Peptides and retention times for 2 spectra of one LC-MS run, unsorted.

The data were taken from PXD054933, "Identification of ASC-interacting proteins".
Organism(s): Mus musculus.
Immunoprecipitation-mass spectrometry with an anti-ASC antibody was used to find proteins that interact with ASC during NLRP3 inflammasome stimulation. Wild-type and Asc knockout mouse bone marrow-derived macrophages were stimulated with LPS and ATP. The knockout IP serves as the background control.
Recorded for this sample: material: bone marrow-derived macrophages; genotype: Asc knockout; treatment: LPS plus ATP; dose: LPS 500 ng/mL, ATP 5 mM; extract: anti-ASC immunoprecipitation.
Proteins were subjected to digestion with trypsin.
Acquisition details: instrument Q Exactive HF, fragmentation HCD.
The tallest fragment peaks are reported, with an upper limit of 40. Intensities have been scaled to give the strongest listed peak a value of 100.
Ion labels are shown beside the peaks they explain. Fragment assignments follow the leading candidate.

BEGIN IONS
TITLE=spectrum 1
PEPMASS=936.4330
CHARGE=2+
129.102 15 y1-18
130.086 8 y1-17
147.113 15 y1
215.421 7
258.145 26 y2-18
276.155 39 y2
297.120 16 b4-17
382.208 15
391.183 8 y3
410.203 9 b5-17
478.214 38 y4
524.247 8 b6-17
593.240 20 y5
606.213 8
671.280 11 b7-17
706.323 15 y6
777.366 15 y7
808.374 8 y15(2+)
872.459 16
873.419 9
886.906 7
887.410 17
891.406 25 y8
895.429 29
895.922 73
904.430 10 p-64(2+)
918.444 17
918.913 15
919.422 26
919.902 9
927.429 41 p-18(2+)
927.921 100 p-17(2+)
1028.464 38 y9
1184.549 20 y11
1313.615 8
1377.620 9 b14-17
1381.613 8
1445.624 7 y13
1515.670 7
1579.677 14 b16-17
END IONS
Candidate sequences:
  QGAGLNM[Oxidation]GVHNALDSDEK: very high, 99%
tR = 12.7 min

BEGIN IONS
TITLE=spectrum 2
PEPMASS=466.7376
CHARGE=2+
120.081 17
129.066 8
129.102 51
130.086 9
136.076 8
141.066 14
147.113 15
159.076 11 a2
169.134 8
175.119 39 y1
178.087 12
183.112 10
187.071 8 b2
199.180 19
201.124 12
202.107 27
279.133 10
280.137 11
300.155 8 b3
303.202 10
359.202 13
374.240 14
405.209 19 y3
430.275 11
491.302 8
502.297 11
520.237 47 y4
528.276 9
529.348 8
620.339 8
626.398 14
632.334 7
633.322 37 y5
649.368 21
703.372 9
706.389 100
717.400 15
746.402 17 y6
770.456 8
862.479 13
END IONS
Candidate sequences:
  ADLIDTER: very high, 99%
Probably mixed in: LREELKPVALAR (3+), giving y4 430.275, b4 528.276, y5 529.348, y6 626.398
tR = 13.4 min